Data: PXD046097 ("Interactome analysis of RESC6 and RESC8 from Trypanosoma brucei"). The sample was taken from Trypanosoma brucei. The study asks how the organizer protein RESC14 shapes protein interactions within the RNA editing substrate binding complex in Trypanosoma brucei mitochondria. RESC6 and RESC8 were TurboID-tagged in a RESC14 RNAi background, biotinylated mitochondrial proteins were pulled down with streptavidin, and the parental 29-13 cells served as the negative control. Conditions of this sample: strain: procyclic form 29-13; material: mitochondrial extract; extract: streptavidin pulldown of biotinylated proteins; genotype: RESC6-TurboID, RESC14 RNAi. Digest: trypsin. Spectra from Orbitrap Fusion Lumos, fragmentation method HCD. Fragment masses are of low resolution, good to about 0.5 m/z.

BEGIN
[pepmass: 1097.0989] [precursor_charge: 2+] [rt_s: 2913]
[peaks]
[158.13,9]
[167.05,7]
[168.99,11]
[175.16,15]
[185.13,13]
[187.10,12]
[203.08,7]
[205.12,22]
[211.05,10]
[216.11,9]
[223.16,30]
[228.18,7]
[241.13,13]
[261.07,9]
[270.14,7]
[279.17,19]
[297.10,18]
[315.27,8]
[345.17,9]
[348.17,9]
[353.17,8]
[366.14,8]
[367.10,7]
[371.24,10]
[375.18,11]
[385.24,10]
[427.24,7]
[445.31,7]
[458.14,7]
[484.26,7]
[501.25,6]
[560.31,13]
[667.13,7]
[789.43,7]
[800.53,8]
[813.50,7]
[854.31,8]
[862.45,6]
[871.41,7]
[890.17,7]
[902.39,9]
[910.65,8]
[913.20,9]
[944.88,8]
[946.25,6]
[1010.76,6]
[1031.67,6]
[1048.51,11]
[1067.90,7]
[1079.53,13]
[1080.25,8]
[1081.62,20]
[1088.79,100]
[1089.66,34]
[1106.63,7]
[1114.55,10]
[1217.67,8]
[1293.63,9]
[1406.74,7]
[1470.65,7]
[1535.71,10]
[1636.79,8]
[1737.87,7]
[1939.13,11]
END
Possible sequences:
1. RVPYPIHIELQNASAESIR (confidence 60%)
2. QALTSTVVARC[+57.0215]TATTASVSLR (confidence 10%)
More than one peptide fits the precursor and some of the fragments.
Assignments, taking the likeliest candidate:
  158.13 y1-NH3+
  175.16 y1+
  228.18 a2+
  270.14 y2-H2O+
  353.17 b3+
  375.18 y3+
  1217.67 y11+